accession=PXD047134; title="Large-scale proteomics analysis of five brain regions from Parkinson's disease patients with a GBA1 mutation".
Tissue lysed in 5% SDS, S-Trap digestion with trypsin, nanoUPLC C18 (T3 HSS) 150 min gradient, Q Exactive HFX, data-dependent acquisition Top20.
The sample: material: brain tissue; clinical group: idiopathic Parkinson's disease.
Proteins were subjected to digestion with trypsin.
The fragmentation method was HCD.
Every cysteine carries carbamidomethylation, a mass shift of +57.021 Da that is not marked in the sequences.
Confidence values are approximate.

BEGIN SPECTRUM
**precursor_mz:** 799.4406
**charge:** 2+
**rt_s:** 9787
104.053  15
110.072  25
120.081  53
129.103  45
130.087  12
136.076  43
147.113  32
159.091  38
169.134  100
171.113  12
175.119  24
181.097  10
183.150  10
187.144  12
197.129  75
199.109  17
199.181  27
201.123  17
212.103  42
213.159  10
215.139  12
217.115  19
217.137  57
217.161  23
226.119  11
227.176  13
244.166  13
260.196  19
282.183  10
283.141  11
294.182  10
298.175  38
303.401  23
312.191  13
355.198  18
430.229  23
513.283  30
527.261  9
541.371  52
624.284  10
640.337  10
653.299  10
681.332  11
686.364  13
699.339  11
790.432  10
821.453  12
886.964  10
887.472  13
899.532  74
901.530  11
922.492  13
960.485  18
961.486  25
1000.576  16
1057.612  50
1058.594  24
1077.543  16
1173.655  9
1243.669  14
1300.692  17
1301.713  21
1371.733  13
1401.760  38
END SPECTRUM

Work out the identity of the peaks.
m/z 147.113: y1
m/z 260.196: y2
m/z 541.371: y5
m/z 899.532: y8
m/z 1000.576: y9
m/z 1057.612: y10
m/z 1243.669: y11
m/z 1300.692: y12
m/z 1401.760: y13
m/z 197.129: b2
m/z 298.175: b3
m/z 355.198: b4
m/z 699.339: b7
m/z 129.103: y1-H2O
m/z 130.087: y1-NH3
m/z 681.332: b7-H2O
m/z 169.134: a2
m/z 790.432: precursor-H2O++
m/z 171.113: internal TP-CO
m/z 181.097: internal TP-H2O
m/z 199.109: internal TP
m/z 199.181: internal LL-CO
m/z 201.123: internal VT
m/z 212.103: internal PN
m/z 227.176: internal LL
m/z 282.183: internal PAL
m/z 527.261: internal PNFPA
m/z 120.081: imm F
m/z 159.091: imm W

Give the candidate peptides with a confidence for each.
PVTGWGTPNFPALLK [almost certain, 99%]